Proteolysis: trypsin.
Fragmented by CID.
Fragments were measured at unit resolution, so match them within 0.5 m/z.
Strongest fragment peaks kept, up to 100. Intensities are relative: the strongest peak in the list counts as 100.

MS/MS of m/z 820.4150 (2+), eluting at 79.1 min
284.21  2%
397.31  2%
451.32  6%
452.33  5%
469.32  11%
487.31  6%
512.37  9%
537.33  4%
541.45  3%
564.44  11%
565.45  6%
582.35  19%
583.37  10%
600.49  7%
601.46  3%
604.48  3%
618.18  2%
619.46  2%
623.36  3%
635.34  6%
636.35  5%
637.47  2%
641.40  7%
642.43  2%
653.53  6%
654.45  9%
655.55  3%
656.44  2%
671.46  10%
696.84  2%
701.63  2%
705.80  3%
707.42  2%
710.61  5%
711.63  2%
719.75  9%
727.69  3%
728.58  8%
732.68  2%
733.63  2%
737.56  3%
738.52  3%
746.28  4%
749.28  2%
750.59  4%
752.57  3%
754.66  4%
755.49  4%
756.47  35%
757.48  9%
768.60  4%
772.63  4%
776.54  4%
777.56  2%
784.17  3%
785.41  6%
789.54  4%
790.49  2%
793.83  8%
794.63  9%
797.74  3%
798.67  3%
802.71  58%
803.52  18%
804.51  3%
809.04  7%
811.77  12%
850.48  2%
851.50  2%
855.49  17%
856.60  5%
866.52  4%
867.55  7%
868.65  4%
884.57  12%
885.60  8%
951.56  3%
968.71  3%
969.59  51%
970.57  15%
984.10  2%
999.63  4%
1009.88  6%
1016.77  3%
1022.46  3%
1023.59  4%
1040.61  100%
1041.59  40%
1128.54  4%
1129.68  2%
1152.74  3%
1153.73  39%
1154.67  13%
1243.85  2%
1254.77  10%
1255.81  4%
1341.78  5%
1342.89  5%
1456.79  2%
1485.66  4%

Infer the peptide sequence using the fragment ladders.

The precursor ion at m/z 820.4150 carries charge 2+, so its neutral mass is 1638.815 Da.

y ions, from the C-terminus, starting at water plus a proton (19.018):
y2 284.21: +265.19 = maybe H + K/Q; order not shown
y3 397.31: +113.10 = L/I
y4 512.37: +115.06 = D
y5 641.40: +129.03 = E
y6 756.47: +115.07 = D
y7 855.49: +99.02 = V
y8 969.59: +114.10 = N
y9 1040.61: +71.02 = A
y10 1153.73: +113.12 = L/I
y11 1254.77: +101.04 = T
y12 1341.78: +87.01 = S
Going from the last y ion to the whole peptide (MH+): 298.04 = a gap that this step does not resolve

b ions read from the N-terminal end; the starting point is a proton (1.007):
b ion 487.31: +486.30 = a gap that this step does not resolve
b ion 600.49: +113.18 = L/I
b ion 671.46: +70.97 = A
b ion 785.41: +113.95 = N
b ion 884.57: +99.16 = V
b ion 999.63: +115.06 = D

Putting the steps together: [298.04]STLANVDEDL[265.19]. This is not a full sequence. L is written for L/I.

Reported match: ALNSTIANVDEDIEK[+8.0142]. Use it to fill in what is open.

Gap 298.04 -> ALN (298.164)
Gap 265.19 -> EK[+8.0142] (265.152)
The whole peptide comes to 1638.819 Da, against 1638.815 measured.

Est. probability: 99%
Identified fragments:
y9 1040.61
y8 969.59
y9 13C 1041.59
y10 1153.73
y6 756.47
b6-H2O 582.35
y7 855.49
y8 13C 970.57
y10 13C 1154.67
precursor-H2O^2+ 811.77
b9 884.57
b5-H2O 469.32
b7 671.46
y11 1254.77
y6 13C 757.48
y4 512.37
b7-NH3 654.45
b9 13C 885.60
y13^2+ 728.58
b6 600.49
b9-NH3 867.55
y5 641.40
b8 785.41
b7-H2O 653.53
b5 487.31
y12 1341.78
y12 13C 1342.89
y11 13C 1255.81
y9-NH3 1023.59
b10 999.63
b9-H2O 866.52
b9-NH3 13C 868.65
y5-H2O 623.36
b7-NH3 13C 655.55
y8-H2O 951.56
b6 13C 601.46
y3 397.31
y2 284.21
y5 13C 642.43